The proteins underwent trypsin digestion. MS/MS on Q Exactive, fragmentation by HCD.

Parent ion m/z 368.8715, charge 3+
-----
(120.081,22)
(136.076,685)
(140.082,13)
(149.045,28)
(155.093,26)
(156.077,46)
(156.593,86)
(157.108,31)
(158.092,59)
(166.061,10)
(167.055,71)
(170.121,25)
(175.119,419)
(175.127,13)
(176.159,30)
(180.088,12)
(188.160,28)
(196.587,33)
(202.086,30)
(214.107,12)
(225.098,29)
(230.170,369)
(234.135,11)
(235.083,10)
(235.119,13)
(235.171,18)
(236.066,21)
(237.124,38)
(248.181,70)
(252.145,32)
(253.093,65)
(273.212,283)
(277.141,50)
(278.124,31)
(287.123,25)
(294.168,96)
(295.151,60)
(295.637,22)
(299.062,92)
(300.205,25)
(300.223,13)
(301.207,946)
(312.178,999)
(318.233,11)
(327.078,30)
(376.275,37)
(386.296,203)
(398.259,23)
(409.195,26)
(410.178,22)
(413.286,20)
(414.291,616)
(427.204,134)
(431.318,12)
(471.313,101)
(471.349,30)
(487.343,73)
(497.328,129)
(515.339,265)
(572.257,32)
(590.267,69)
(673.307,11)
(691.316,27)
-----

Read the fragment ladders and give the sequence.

Precursor record: m/z 368.8715 | charge 3+ | neutral mass 1103.593 Da.

Take water plus a proton (19.018) as the start and read the y series from the C-terminus:
y1 175.119: +156.101 = R
y2 312.178: +137.059 = H
y3 427.204: +115.026 = D
y4 590.267: +163.063 = Y
y5 691.316: +101.049 = T
Interval from the last y ion to the full peptide (MH+): 413.28 = a gap (could be A + L/I, after taking off the terminal +229.16, in either order)

In the b series, reading runs from the N-terminus and begins at a proton (1.007):
b1 301.207: +300.200 = A with the terminal +229.16
b2 414.291: +113.084 = L/I
b3 515.339: +101.048 = T

The matching peptide is (tmt)-ALTYDHR; 1103.593 Da is its calculated mass. The steps do not tell L from I, so the letters chosen there are not shown by the ladders.

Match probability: 99%
Ions assigned:
- y1, 175.119
- y2, 312.178
- y2^2, 156.593
- y3, 427.204
- y3^2, 214.107
- y4, 590.267
- y4^2, 295.637
- y5, 691.316
- b1, 301.207
- b2, 414.291
- b3, 515.339
- y1-H2O, 157.108
- y1-NH3, 158.092
- y2-H2O, 294.168
- y2-NH3, 295.151
- y3-H2O, 409.195
- y3-NH3, 410.178
- y4-H2O, 572.257
- y4-NH3^2, 287.123
- y5-H2O, 673.307
- b3-H2O, 497.328
- a1, 273.212
- a2, 386.296
- a3, 487.343
- internal-DH-CO, 225.098
- internal-DH, 253.093
- imm. Y, 136.076
- tag ion, 230.170